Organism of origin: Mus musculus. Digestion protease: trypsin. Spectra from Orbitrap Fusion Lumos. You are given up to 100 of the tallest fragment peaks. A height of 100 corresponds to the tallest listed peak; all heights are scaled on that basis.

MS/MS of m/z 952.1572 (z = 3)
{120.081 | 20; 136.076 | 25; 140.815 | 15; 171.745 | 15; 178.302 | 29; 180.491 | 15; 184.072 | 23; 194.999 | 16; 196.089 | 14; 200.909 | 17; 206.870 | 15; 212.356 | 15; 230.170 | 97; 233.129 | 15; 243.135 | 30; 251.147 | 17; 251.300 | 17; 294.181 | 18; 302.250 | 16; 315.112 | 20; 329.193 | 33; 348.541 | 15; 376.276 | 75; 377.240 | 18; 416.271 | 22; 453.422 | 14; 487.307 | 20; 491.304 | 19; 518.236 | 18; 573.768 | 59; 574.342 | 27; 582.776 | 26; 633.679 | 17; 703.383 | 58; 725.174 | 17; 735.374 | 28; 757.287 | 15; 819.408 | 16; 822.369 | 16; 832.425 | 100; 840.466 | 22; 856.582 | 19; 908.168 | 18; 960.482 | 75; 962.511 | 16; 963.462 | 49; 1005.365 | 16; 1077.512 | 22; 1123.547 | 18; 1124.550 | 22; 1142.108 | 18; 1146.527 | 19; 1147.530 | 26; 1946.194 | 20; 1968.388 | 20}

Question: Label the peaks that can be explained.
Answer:
y1 +K[TMT6plex]: 376.28
y2 +D: 491.30
y4 +DE: 735.37
y6 +PQ: 960.48
y7 +Y: 1123.55
b2 +[TMT6plex]-SV: 416.27
b3 +A: 487.31
b4 +S: 574.34
b5 +E: 703.38
b6 +E: 832.43
b7 +M: 963.46
b8 +N: 1077.51
b9-H2O: 1146.53
LE internal: 243.14
immonium Y: 136.08
tag ion: 230.17
y7+i: 1124.55
b9-H2O+i: 1147.53

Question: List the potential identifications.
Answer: [TMT6plex]-SVASEEMNSVLEILYPQDEDK[TMT6plex] (99%)

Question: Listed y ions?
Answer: y1, y2, y4, y6 and y7.

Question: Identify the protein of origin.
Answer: Cartilage acidic protein 1 (Crtac1, Q8R555), residues 517 to 537.